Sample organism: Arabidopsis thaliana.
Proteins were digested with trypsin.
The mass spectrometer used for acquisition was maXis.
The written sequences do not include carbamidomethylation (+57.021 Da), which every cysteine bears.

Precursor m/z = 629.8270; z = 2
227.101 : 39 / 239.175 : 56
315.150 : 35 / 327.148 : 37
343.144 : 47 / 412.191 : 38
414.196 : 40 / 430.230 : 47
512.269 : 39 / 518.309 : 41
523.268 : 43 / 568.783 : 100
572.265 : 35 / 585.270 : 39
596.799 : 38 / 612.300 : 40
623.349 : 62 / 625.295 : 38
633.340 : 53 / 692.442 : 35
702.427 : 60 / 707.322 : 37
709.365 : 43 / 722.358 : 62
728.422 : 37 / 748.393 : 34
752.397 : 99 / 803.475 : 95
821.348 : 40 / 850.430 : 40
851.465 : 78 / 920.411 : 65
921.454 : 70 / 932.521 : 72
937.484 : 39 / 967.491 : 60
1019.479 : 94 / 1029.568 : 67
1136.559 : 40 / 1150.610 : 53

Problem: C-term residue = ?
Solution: It is arginine (R).

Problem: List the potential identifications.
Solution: DNPETALMVLR
Conf.: firm, 99%
Competing matches: n/a

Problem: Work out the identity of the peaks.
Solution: y4 (518.309) | y6 (702.427) | y7 (803.475) | y8 (932.521) | y9 (1029.568)

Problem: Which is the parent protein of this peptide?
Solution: E3 ubiquitin-protein ligase HOS1 (HOS1, Q84JU6), residues 477 to 487; number of other genes with the same peptide: 2.